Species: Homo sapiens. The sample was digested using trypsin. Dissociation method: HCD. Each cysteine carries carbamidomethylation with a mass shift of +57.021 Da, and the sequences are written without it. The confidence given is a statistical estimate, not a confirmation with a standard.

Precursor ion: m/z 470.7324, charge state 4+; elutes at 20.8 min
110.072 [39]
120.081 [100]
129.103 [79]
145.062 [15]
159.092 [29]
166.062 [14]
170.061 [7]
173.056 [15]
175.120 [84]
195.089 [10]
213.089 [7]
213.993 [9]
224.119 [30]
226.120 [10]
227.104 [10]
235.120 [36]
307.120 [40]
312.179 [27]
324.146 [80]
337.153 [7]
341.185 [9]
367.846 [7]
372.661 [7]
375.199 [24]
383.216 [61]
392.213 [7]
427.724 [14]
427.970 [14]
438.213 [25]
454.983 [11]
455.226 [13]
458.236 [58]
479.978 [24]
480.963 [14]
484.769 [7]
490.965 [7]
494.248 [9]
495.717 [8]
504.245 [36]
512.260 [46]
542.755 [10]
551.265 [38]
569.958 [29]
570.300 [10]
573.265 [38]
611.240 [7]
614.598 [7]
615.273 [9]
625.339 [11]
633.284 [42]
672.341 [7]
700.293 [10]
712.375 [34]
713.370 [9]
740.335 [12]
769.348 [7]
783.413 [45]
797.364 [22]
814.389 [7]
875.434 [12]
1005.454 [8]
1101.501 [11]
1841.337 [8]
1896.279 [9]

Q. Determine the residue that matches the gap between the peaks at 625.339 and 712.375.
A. Between the peaks lies a gap of 87.036, matching serine (S), for which the residue mass is 87.032.

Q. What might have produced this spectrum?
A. N[Deamidated]GPERGGQDGKASLEAHR
Estimated confidence: secure

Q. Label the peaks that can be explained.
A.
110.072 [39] [Imm-H]
120.081 [100] [unknown]
129.103 [79] [unknown]
145.062 [15] [a2]
159.092 [29] [unknown]
166.062 [14] [unknown]
170.061 [7] [unknown]
173.056 [15] [b2]
175.120 [84] [y1]
195.089 [10] [unknown]
213.089 [7] [unknown]
213.993 [9] [unknown]
224.119 [30] [unknown]
226.120 [10] [unknown]
227.104 [10] [unknown]
235.120 [36] [unknown]
307.120 [40] [unknown]
312.179 [27] [y2]
324.146 [80] [unknown]
337.153 [7] [unknown]
341.185 [9] [unknown]
367.846 [7] [unknown]
372.661 [7] [unknown]
375.199 [24] [unknown]
383.216 [61] [y3]
392.213 [7] [y7++]
427.724 [14] [unknown]
427.970 [14] [unknown]
438.213 [25] [unknown]
454.983 [11] [unknown]
455.226 [13] [unknown]
458.236 [58] [unknown]
479.978 [24] [unknown]
480.963 [14] [unknown]
484.769 [7] [y9++]
490.965 [7] [unknown]
494.248 [9] [y4-H2O]
495.717 [8] [unknown]
504.245 [36] [unknown]
512.260 [46] [y4]
542.755 [10] [unknown]
551.265 [38] [unknown]
569.958 [29] [y16+++]
570.300 [10] [unknown]
573.265 [38] [unknown]
611.240 [7] [unknown]
614.598 [7] [unknown]
615.273 [9] [unknown]
625.339 [11] [y5]
633.284 [42] [unknown]
672.341 [7] [unknown]
700.293 [10] [unknown]
712.375 [34] [y6]
713.370 [9] [unknown]
740.335 [12] [unknown]
769.348 [7] [unknown]
783.413 [45] [y7]
797.364 [22] [b8]
814.389 [7] [unknown]
875.434 [12] [unknown]
1005.454 [8] [unknown]
1101.501 [11] [unknown]
1841.337 [8] [unknown]
1896.279 [9] [unknown]

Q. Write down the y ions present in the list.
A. y1, y2, y3, y4, y5, y6, y7, y9 and y16.

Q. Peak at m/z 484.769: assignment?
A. m/z 484.769 is assigned as y9++, that is, the last 9 residues (GKASLEAHR), charge 2+.

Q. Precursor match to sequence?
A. The calculated m/z is 470.7306, so the error is +3.8 ppm.

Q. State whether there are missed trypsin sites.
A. Total missed: 2 (after R5 and K11).